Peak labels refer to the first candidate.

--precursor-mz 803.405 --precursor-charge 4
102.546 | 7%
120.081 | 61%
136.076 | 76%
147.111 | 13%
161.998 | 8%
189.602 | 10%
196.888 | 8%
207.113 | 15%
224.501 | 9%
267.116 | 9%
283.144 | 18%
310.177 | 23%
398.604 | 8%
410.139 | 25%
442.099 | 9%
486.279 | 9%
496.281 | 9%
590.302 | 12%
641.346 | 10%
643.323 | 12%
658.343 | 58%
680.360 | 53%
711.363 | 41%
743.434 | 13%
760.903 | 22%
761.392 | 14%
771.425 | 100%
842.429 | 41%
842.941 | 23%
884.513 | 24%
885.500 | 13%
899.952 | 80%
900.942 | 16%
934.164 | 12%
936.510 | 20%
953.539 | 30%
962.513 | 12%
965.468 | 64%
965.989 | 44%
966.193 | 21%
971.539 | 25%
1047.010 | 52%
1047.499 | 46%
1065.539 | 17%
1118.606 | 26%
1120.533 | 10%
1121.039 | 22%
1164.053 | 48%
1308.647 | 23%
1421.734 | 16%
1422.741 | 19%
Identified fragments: 120.081: F immonium, 136.076: Y immonium, 147.111: y1, 310.177: y2, 410.139: int. YMN(+0.98), 486.279: b9++, 496.281: y4, 590.302: y10++, 641.346: b11++, 658.343: b6, 680.360: y6, 711.363: y12++, 743.434: a7, 760.903: y13++, 771.425: b7, 842.429: y14++, 884.513: b8, 899.952: y15++, 936.510: y8, 953.539: b9-H2O, 965.468: y16++, 971.539: b9, 1047.010: y17++, 1065.539: y9, 1118.606: b10, 1120.533: y18++, 1121.039: y18++ M+1, 1164.053: y19++, 1308.647: y11, 1421.734: y12, 1422.741: y12 M+1
Hits:
1. KITAEDIISFYMN(+0.98)YVLENEKQPSSVYK, 98%
Explained intensity: 77%
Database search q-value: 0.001
Neutral mass: 3209.591 Da

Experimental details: Organisms in this study: Cellulophaga lytica and Pseudosulfitobacter pseudonitzschiae. The sample: material: cells from agar colonies; medium: RMAR agar (1.2% agar). The digestion used trypsin. Run on Orbitrap Exploris 480, fragmented with HCD.